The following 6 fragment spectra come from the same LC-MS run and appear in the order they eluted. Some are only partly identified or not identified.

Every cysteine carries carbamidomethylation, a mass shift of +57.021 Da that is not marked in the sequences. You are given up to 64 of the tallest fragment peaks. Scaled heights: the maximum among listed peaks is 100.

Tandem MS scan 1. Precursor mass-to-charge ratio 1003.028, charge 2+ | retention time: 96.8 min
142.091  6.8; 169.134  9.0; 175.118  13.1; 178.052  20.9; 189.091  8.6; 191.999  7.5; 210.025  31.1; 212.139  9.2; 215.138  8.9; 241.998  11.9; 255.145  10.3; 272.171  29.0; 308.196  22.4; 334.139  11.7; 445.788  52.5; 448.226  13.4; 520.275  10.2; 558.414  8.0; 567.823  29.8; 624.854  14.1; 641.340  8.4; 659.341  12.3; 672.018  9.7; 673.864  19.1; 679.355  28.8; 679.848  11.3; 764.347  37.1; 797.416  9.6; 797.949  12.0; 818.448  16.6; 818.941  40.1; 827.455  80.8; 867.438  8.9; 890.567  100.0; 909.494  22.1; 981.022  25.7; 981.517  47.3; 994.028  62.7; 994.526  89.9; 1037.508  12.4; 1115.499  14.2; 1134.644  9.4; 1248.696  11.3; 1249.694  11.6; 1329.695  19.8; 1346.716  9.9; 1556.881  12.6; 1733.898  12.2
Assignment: TSYPPLPDEDHRLLVPR, fairly confident, 90%
Modifications: none; Share of listed intensity explained: 59%; Stretches of unproven order: T1-Y3, P5-L6, P7-D8, E9-D10, H11-V15
Assignments:
y1	175.12
y2-NH3	255.15
y2	272.17
internal PPL	308.20
b3-H2O	334.14
internal PPLPD	520.28
y9 2+	567.82
b6-H2O	641.34
b6	659.34
y11 2+	673.86
y14-H2O 2+	818.45
y14-NH3 2+	818.94
y14 2+	827.46
b15 2+	867.44
y7	890.57
precursor-H2O 2+	994.03
precursor-NH3 2+	994.53
b10	1115.50
y9	1134.64
y11-NH3	1329.70
y11	1346.72
y13	1556.88
b15	1733.90

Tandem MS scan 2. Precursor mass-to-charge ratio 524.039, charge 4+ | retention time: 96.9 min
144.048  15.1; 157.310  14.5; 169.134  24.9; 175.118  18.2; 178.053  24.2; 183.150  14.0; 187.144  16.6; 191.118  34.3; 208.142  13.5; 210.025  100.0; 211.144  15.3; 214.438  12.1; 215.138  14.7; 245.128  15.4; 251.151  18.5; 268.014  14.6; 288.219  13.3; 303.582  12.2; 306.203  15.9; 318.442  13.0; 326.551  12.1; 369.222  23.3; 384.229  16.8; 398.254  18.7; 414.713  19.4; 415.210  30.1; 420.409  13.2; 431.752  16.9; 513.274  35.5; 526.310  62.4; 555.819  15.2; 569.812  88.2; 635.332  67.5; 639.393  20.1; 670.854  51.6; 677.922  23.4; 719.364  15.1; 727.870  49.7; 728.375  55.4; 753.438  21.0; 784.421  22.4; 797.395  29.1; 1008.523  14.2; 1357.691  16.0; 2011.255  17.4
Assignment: LRQQLNAMLEEERLPPR, confident, 99%
Modifications: none; Share of listed intensity explained: 55%; Stretches of unproven order: L1-Q3, R13-L14
Assignments:
y1	175.12
internal LP-CO	183.15
b3-NH3 2+	191.12
internal LP	211.14
y3	369.22
y6 2+	384.23
b3	398.25
y8 2+	513.27
b4	526.31
y9 2+	569.81
y10 2+	635.33
b5	639.39
y11 2+	670.85
b12-H2O 2+	719.36
y12 2+	727.87
b12 2+	728.38
b6	753.44
y13 2+	784.42
y8-NH3	1008.52

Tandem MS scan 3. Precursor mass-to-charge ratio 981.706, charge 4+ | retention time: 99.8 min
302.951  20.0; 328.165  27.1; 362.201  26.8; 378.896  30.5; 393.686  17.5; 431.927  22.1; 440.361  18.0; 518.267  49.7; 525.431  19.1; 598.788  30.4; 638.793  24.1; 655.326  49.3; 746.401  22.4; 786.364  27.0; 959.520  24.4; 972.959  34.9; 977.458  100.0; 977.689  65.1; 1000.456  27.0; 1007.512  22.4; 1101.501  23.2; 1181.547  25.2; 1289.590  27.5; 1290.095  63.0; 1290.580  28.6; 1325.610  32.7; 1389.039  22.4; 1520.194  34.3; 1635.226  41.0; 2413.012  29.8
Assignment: (-17.03)-QEQPVAGREVPEENETRGVSWTDASSTDVMHTGNAR, tentative, 60%
Assignments:
y6 2+	328.17
y7 2+	393.69
y5	518.27
y6	655.33
y7	786.36
y9	1000.46
y10	1101.50
b21 2+	1181.55
b23 2+	1289.59
b23 2+ 13C	1290.10
b28 2+	1520.19
b30 2+	1635.23

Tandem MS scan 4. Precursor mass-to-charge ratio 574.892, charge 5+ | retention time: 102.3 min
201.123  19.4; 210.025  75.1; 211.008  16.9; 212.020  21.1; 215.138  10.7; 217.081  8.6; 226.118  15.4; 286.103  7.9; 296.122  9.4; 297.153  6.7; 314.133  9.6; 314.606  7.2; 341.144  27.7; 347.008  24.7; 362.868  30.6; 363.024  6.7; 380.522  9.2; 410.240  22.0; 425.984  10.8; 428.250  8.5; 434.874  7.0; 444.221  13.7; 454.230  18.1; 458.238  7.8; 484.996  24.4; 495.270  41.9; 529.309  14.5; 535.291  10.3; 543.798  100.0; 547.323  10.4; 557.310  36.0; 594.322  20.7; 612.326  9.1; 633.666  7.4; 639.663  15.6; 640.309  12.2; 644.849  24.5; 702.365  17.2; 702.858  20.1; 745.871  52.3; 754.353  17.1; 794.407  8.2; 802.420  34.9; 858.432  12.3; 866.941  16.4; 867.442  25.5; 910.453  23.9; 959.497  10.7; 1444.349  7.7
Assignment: VTPQDLWNPSELSDTTPPSRHSIHR, confident, 99%
Modifications: none; Share of listed intensity explained: 58%; Stretches of unproven order: V1-T2, Q4-N8, P18-R25
Assignments:
b2	201.12
internal SE	217.08
internal PQ	226.12
internal PSE-H2O	296.12
internal PSE	314.13
internal PQD	341.14
y9 3+	362.87
internal PQDL	454.23
y8 2+	495.27
y14 3+	535.29
y9 2+	543.80
y10 2+	594.32
y17 3+	639.66
internal PQDLW	640.31
y11 2+	644.85
y12 2+	702.37
y13 2+	745.87
internal PQDLWN	754.35
y14 2+	802.42
y22 3+	858.43
y15 2+	866.94
y15 2+ 13C	867.44
y16 2+	910.45

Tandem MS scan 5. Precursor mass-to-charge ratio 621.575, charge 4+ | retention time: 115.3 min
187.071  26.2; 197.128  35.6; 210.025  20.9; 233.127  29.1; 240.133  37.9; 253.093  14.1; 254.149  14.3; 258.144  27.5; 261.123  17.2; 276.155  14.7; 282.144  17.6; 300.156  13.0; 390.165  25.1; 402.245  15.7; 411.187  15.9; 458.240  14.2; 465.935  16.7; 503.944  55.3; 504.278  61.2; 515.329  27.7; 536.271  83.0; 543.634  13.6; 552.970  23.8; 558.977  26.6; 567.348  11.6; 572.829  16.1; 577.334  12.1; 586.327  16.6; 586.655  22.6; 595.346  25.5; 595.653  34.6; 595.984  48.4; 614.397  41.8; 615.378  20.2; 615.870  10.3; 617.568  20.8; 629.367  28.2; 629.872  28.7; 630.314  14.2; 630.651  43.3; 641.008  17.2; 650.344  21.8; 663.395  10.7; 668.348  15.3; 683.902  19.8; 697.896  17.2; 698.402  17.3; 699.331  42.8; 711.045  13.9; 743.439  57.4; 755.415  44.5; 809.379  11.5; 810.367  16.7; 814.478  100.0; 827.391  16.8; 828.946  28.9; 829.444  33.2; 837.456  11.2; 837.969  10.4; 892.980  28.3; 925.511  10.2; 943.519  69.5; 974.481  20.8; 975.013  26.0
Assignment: (-17.03)-QIEKLPRPQALHDFQYPYEK, fairly confident, 90%
Modifications: cyclisation to pyroglutamate on the N-terminus; Share of listed intensity explained: 48%; Stretches of unproven order: Q1-L5, P6-A10, P17-Y18, E19-K20
Assignments:
a2	197.13
y2-H2O	258.14
y2	276.16
internal PYE	390.17
b13 3+	503.94
b13 3+ 13C	504.28
y4	536.27
b14 3+	552.97
a5	567.35
b10 2+	572.83
b5-H2O	577.33
b5	595.35
b15 3+	595.65
b15 3+ 13C	595.98
b11 2+	629.37
b11 2+ 13C	629.87
y15 3+	630.31
internal PRPQAL	663.40
b12 2+	697.90
b12 2+ 13C	698.40
y5	699.33
b13 2+	755.42
y6-H2O	809.38
y6-NH3	810.37
y6	827.39
b14 2+	828.95
b14 2+ 13C	829.44
b15 2+	892.98

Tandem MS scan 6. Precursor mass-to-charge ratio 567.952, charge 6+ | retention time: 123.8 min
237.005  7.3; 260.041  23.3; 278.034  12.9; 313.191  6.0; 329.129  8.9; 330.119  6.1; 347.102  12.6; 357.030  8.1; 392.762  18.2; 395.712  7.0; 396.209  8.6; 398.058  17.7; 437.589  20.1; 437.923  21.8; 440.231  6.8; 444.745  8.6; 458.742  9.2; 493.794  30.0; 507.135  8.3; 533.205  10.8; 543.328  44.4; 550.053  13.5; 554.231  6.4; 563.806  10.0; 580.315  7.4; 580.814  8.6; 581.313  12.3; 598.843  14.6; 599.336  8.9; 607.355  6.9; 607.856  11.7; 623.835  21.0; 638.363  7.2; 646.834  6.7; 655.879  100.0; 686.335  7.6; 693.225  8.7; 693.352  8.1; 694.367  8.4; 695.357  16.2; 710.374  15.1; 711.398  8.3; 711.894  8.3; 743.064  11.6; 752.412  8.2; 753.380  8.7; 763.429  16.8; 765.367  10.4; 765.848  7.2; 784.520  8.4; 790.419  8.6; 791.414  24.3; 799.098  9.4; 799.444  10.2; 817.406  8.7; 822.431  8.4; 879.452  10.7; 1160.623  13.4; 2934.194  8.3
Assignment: VSCADCPTPYAKDLEVASQPQVSDVLAVARR, fairly confident, 90%
Modifications: only the fixed ones; Share of listed intensity explained: 44%; Stretches of unproven order: V1-D5, P7-A17, S18-Q19, S23-D24, V25-R31
Assignments:
b3-H2O	329.13
internal CAD	347.10
y7 2+	392.76
y12 3+	437.59
y12 3+ 13C	437.92
y9 2+	493.79
internal CADC	507.14
b5	533.21
y10 2+	543.33
y11-NH3 2+	598.84
y11 2+	607.36
y12 2+	655.88
b6	693.23
y13-NH3 2+	711.40
y13-NH3 2+ 13C	711.89
y14 2+	763.43
y7	784.52

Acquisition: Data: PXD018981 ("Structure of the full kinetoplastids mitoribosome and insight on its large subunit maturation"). The study's record names Leishmania tarentolae and Trypanosoma cruzi cruzi. Proteolytic enzyme: trypsin. Source instrument: Q Exactive.